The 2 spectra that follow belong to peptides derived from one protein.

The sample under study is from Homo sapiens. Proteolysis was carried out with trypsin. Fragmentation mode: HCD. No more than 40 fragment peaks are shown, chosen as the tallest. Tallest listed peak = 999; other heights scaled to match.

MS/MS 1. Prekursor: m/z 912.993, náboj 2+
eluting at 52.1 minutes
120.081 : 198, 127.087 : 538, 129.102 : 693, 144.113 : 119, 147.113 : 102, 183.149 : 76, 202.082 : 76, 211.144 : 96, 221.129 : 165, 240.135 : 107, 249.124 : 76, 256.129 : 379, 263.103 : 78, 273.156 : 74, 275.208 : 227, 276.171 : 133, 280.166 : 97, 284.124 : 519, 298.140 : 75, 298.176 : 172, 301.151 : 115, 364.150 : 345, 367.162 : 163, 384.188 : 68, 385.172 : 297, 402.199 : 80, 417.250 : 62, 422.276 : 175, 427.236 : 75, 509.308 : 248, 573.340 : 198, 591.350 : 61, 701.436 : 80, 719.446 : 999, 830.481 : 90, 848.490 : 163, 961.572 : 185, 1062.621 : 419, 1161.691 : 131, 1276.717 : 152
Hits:
1) [Carbamyl]-KETFDVTLEPLSFKK: 99%
Annotation: y6 719.446, y1-H2O 129.102, b2-NH3 284.124, y9 1062.621, internal TFD 364.150, b3-NH3 385.172, y4 509.308, y2 275.208, immonium F 120.081, internal PLSFK 573.340, y8 961.572, y3 422.276, internal PLS 298.176, internal TF-CO 221.129, y7 848.490, y11 1276.717, internal FK 276.171, y10 1161.691, a1 144.113, b2 301.151, y1 147.113, internal PLS-H2O 280.166, internal PL 211.144, y7-H2O 830.481, b3 402.199, y6-H2O 701.436, internal FD 263.103, internal PL-CO 183.149, internal TF 249.124, a2 273.156, b3-H2O 384.188

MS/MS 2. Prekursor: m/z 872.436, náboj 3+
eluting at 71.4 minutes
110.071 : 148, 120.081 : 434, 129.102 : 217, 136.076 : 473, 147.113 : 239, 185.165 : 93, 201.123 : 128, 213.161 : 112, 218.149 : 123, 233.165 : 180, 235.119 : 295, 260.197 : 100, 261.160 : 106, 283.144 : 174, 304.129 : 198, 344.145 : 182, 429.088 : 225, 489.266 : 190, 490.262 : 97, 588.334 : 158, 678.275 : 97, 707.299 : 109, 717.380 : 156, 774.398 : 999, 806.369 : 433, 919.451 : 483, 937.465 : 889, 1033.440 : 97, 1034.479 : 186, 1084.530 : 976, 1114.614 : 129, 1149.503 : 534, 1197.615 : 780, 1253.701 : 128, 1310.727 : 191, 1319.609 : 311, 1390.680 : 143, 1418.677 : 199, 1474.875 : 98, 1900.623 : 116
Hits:
1) EREEYVLN[Deamidated]DIGVIFYGEVNDIK: 99%
Annotation: y7 774.398, y9 1084.530, y8 937.465, y10 1197.615, b9 1149.503, b7 919.451, immonium Y 136.076, immonium F 120.081, b6 806.369, b11 1319.609, y1 147.113, y1-H2O 129.102, b12 1418.677, y4 489.266, b8 1034.479, internal LN[Deamidated]D 344.145, internal IF-CO 233.165, y5 588.334, y6 717.380, a12 1390.680, internal VL 213.161, b5 707.299, internal IF 261.160, y2 260.197, internal VL-CO 185.165

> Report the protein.
Coagulation factor XIII A chain (F13A1, P00488).

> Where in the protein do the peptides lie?
EREEYVLNDIGVIFYGEVNDIK (201-222), KETFDVTLEPLSFKK (571-585).

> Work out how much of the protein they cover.
37 out of 732 residues (5%).